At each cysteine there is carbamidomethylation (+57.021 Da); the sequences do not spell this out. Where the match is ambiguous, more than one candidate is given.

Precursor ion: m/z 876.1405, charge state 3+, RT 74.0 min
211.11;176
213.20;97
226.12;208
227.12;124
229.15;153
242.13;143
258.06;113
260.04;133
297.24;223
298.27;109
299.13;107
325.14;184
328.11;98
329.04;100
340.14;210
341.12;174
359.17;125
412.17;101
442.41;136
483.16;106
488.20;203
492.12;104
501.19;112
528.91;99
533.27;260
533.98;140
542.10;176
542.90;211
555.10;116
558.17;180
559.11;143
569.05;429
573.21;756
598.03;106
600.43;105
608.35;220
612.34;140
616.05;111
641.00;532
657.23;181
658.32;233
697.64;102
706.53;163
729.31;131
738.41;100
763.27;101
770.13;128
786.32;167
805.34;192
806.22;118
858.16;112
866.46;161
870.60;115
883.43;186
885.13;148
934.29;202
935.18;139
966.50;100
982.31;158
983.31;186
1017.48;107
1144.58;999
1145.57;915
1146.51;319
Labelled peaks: b3+ 226.12 | y2-H2O+ 242.13 | y2+ 260.04 | b4+ 325.14 | y3+ 359.17 | b5+ 412.17 | y4+ 488.20 | y10++ 573.21 | y11++ 608.35 | b13-H2O++ 612.34 | b14-H2O++ 641.00 | y6+ 658.32 | b15++ 706.53 | y7+ 805.34 | y7+ M+1 806.22 | b9+ 883.43 | b10+ 982.31 | y10+ 1144.58 | y10+ M+1 1145.57
Possible identities:
1) GPAVSDENLVTASGIAPLEFAVEVLK, probability 99%
Mass error: +3.6 ppm; Backbone bonds with an ion: 12 of 25; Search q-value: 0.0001; Neutral mass: 2625.400 Da; Stretches of unproven order: G1-A3, D6-L9, T11-I15, P17-E19, A21-V22, L25-K26

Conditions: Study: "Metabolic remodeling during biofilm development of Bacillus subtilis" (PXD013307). Derived from Bacillus subtilis subsp. subtilis NCIB 3610 = ATCC 6051 = DSM 10. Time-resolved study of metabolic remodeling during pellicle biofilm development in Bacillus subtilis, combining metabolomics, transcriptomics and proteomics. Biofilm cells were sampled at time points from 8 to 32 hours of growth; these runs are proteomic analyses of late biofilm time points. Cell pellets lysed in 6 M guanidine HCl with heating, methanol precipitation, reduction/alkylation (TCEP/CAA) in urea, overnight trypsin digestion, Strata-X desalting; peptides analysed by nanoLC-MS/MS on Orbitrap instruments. Recorded for this sample: strain: NCIB 3610; material: pellicle biofilm cells; time: 28 h. Proteolysis: trypsin. Fragmentation: HCD. Fragments were measured at unit resolution, so match them within 0.5 m/z.